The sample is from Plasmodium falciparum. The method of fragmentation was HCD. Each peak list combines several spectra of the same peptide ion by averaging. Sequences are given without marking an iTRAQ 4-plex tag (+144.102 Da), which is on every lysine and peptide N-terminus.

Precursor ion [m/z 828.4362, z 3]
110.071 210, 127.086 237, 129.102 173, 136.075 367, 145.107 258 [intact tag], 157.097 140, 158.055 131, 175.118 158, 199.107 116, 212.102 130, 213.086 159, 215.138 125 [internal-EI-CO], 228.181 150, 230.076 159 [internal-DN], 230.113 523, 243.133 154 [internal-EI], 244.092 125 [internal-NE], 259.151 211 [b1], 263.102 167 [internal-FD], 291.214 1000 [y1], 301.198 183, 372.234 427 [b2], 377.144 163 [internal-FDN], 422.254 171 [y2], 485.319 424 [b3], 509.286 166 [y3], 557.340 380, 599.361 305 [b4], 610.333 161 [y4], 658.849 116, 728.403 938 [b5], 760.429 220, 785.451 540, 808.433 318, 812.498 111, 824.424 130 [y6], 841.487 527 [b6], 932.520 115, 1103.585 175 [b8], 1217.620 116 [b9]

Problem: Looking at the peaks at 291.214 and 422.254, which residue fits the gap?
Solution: The peaks are 131.040 apart, matching methionine (M) with residue mass 131.040.

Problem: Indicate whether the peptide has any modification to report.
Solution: Yes, oxidation on P14.

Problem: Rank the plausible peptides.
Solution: NIINEIFDNVLETP(+15.99)TTSMK (fairly high) / NIINEIFDNVLETPTTSM(+15.99)K (very low)
Same sequence; the site is what is uncertain.

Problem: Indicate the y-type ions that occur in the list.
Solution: y1, y2, y3, y4 and y6.

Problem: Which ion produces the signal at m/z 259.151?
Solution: Peak at m/z 259.151, assigned b1: the first residue (N), charge 1+.